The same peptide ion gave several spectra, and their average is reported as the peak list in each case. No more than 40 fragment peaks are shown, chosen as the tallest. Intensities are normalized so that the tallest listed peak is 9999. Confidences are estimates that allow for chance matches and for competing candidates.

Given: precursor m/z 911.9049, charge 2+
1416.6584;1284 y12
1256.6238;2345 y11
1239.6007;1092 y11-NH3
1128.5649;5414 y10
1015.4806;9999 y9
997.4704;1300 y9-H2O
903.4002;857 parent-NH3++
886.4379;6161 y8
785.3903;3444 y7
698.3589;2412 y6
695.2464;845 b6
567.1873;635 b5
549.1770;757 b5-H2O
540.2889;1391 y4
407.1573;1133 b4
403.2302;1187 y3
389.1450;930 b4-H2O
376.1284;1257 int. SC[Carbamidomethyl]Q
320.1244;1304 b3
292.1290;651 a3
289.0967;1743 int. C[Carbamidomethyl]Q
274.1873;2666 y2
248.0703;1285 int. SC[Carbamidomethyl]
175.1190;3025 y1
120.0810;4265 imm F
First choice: N[Deamidated]GFSC[Carbamidomethyl]QIETSGTHEVR (prob. 0.99)
Mods: deamidation on N1 and carbamidomethylation on C5
Elemental formula: C74H115N23O29S
Calculated mass: 1821.7952 Da
Protein: 7-carboxy-7-deazaguanine synthase (queE, P64554)
Location: 111-126
Residues the ladder does not order: N1-F3, G11-T12

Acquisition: The biological source of the sample is Escherichia coli. Precursor fragmentation: HCD.